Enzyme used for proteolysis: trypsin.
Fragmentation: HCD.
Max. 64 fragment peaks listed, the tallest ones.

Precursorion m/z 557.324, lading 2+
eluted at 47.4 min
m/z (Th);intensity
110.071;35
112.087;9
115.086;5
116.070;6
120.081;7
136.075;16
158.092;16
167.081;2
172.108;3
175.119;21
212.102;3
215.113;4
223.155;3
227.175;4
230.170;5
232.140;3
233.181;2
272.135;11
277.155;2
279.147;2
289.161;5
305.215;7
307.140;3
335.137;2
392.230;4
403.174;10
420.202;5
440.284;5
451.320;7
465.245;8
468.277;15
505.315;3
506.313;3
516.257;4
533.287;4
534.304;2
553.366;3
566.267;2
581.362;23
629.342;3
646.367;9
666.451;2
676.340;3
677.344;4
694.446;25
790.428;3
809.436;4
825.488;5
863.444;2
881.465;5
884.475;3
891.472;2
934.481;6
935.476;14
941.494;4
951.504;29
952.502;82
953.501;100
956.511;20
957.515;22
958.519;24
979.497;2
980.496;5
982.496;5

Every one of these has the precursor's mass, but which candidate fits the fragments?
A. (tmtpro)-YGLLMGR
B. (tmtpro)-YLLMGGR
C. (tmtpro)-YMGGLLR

Choice B ((tmtpro)-YLLMGGR).

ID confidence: 99%
Fragment assignments: y1 175.119; y2 232.140; y3 289.161; y4 420.202; y5 533.287; y6 646.367; b1 468.277; b2 581.362; b3 694.446; b4 825.488; y1-NH3 158.092; y2-NH3 215.113; y3-NH3 272.135; y4-NH3 403.174; y5-NH3 516.257; y6-NH3 629.342; a1 440.284; a2 553.366; a3 666.451; imm R-NH3 112.087; imm Y 136.075; cleaved tag 305.215